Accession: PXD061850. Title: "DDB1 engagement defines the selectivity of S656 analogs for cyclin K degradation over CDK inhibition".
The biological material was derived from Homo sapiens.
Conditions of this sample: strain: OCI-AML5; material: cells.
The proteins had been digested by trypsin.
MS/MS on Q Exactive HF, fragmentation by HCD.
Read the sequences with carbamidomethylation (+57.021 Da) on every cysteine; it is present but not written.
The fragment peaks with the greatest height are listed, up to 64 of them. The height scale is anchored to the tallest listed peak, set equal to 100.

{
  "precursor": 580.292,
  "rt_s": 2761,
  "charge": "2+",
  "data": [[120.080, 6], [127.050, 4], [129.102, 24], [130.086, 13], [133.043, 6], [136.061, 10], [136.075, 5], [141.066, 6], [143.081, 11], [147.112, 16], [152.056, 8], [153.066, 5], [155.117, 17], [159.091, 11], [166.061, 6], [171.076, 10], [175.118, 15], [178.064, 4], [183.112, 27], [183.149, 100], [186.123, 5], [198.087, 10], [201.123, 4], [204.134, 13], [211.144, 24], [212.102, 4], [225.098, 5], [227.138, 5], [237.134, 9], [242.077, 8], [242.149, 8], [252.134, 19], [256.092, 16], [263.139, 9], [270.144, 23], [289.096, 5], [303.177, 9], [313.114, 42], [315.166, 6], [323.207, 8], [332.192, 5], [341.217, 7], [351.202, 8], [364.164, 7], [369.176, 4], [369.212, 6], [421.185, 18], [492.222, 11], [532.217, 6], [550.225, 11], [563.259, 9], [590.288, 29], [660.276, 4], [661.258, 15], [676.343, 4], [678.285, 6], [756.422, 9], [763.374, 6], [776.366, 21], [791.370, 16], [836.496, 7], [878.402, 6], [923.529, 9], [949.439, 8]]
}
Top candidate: (+26)-VGSVLQEGCGK
ID confidence: fairly high
Modifications: an acetaldehyde adduct on the N-terminus; Intensity explained: 36%; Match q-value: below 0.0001; Taxon: Homo sapiens
Labelled peaks: b2 183.112 | y1-H2O 129.102 | b3 270.144 | b3-H2O 252.134 | y4 421.185 | a2 155.117 | y7 791.370 | y1 147.112 | y6-NH3 661.258 | y2 204.134 | y1-NH3 130.086 | y5 550.225 | a3 242.149 | b4-H2O 351.202 | y3 364.164 | a4 341.217 | y6 678.285 | C(cam) immonium 133.043 | y5-H2O 532.217 | b4 369.212 | y2-H2O 186.123 | y6-H2O 660.276